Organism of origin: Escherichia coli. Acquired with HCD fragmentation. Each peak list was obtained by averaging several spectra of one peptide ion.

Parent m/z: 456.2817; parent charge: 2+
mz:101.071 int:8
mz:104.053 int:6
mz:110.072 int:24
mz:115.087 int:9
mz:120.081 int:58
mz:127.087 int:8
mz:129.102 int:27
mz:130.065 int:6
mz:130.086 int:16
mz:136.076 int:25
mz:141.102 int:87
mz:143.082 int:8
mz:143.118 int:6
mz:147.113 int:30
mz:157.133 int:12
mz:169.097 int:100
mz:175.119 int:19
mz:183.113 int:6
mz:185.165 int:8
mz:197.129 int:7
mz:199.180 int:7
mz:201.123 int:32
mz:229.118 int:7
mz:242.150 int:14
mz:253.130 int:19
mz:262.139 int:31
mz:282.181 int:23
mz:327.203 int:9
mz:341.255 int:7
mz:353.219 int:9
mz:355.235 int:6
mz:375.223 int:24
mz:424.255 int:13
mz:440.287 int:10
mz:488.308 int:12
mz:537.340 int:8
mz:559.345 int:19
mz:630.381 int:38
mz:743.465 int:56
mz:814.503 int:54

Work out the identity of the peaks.
147.113,y1 +K
262.139,y2 +D
375.223,y3 +L
488.308,y4 +L
559.345,y5 +A
630.381,y6 +A
743.465,y7 +L
814.503,y8 +A
169.097,b2 +PA
282.181,b3 +L
353.219,b4 +A
424.255,b5 +A
537.340,b6 +L
129.102,y1-H2O
130.086,y1-NH3
141.102,a2
115.087,internal AA-CO
143.082,internal AA
201.123,internal LD-CO
229.118,internal LD
327.203,internal ALAA

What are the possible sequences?
PALAALLDK
Reliability: high

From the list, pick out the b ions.
b2, b3, b4, b5 and b6.

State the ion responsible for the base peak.
Peak m/z 169.097 -> b2: the first 2 residues (PA), charge 1+.

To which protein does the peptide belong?
Maltodextrin phosphorylase (malP, P00490), residues 463 to 471.

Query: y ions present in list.
y1, y2, y3, y4, y5, y6, y7 and y8.